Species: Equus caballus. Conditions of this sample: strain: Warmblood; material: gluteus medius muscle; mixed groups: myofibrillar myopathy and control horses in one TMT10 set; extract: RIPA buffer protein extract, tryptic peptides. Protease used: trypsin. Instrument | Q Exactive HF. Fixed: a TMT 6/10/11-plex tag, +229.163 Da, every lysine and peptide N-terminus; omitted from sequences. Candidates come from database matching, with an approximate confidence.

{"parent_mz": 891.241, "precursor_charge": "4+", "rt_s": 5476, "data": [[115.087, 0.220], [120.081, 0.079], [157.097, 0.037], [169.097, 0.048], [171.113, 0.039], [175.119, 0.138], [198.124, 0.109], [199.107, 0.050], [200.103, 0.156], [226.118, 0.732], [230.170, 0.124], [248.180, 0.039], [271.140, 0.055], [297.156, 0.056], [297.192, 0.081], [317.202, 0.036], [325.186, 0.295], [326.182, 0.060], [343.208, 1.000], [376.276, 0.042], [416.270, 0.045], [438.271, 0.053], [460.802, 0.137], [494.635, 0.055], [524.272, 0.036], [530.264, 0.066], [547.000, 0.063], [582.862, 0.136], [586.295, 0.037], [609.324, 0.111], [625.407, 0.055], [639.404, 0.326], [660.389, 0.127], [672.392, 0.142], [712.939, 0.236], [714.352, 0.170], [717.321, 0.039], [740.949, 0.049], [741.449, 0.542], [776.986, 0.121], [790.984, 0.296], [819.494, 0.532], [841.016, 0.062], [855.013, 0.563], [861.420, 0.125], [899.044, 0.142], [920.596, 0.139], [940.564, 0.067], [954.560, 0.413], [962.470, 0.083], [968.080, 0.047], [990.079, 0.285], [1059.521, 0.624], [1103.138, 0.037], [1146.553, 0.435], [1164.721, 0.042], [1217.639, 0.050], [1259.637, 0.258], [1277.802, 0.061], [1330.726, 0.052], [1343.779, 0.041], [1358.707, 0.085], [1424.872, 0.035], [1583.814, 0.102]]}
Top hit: SVFKPFIFGVGAAQAPQVLSPTFGAQDPAR
Confidence: 0.99
Alternatives: nothing close
Mods: only the fixed ones
Calculated mass: 3560.9550 Da
Share of listed intensity explained: 84%
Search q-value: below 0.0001
Observed mass: 3560.935 Da
Residues the ladder does not order: F3-K4, P5-F6, A13-Q14, P16-Q17, G24-A25, Q26-D27, P28-A29
What each peak is: 120.08 imm(F), 157.10 internal-GV, 169.10 internal-AP, 171.11 internal-PT-CO, 175.12 y1, 198.12 internal-PQ-CO, 199.11 internal-PT, 200.10 internal-AQ, 226.12 internal-PQ, 230.17 cleaved tag, 271.14 internal-AAQ, 297.16 internal-QAP, 317.20 b1, 325.19 internal-PQV, 326.18 y3-NH3, 343.21 y3, 416.27 b2, 438.27 internal-PQVL, 460.80 b4²⁺, 530.26 y10²⁺, 582.86 b6²⁺, 586.30 y5, 639.40 b7²⁺, 712.94 b8²⁺, 714.35 y7, 741.45 b9²⁺, 790.98 b10²⁺, 819.49 b11²⁺, 855.01 b12²⁺, 861.42 y8, 920.60 b4, 954.56 b14²⁺, 962.47 y9, 990.08 b15²⁺, 1059.52 y10, 1146.55 y11, 1164.72 b6, 1259.64 y12, 1277.80 b7, 1358.71 y13, 1424.87 b8, 1583.81 y15